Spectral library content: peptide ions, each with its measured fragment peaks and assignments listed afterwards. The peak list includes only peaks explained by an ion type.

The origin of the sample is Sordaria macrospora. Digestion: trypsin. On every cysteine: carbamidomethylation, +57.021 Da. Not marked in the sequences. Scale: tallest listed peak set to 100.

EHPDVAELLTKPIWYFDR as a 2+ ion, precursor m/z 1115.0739
175.120:20 [y1] 213.087:10 [int. PD] 249.098:27 [b2-H2O] 267.109:44 [b2]
312.156:14 [int. PDV] 383.193:7 [int. PDVA] 437.214:5 [y3] 461.178:9 [b4-H2O]
479.189:11 [b4] 512.234:15 [int. PDVAE] 550.264:5 [a5] 560.244:8 [b5-H2O]
578.258:15 [b5] 600.280:5 [y4] 625.319:21 [int. PDVAEL] 631.285:7 [b6-H2O]
649.295:10 [b6] 760.324:14 [b7-H2O] 778.336:13 [b7] 786.355:8 [y5]
873.420:11 [b8-H2O] 891.419:20 [b8] 973.521:4 [y16-NH3 2+] 982.035:8 [y16 2+]
996.495:100 [y7] 1004.506:16 [b9] 1087.543:8 [b10-H2O] 1105.559:4 [b10]
1106.565:27 [precursor-NH3 2+] 1124.588:25 [y8] 1216.631:4 [b11-NH3] 1225.638:52 [y9]
1233.644:9 [b11] 1321.686:4 [y10-NH3] 1338.723:39 [y10] 1451.813:14 [y11]
1580.866:8 [y12] 1651.882:13 [y13] 1865.969:8 [y15] 1963.036:61 [y16]
Estimated confidence: confident